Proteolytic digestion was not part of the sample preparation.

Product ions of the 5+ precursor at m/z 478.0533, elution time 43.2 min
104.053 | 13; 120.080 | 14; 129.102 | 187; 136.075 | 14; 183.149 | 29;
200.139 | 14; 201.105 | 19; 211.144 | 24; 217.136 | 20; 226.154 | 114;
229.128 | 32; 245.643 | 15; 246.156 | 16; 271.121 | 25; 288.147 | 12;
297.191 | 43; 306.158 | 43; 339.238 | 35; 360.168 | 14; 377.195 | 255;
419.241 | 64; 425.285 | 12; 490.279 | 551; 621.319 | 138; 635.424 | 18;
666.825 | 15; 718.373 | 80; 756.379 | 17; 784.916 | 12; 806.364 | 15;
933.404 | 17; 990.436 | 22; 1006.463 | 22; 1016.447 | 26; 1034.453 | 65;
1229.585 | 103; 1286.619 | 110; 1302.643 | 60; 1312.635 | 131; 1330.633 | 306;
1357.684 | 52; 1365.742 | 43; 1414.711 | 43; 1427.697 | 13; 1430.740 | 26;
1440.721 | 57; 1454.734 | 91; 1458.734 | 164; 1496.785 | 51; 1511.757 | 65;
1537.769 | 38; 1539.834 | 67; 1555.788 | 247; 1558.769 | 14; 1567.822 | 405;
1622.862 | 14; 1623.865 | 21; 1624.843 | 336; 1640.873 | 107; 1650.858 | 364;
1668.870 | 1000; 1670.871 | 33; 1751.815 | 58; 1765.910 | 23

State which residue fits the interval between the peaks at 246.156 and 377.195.
The interval measures 131.039 and matches methionine (M), residue mass 131.040.

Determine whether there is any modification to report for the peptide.
No, there is none to report.

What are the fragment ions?
immonium M = 104.053, a2 = 183.149, int(AK) = 200.139, b2 = 211.144, int(PK) = 226.154, y2-NH3 = 229.128, y4++ = 245.643, y2 = 246.156, int(MR) = 288.147, int(KPA) = 297.191, b3 = 339.238, y3-NH3 = 360.168, y3 = 377.195, int(KPAK) = 425.285, y4 = 490.279, y5 = 621.319, b6 = 635.424, y6 = 718.373, b12 = 1365.742, b13 = 1496.785, a14 = 1539.834, b14 = 1567.822, a15 = 1640.873, b15-H2O = 1650.858, b15 = 1668.870, y15 = 1751.815, b16 = 1765.910

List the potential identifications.
- LPKPAKPMSQMRMATPMLMRA - 0.99

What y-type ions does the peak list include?
y2, y3, y4, y5, y6 and y15.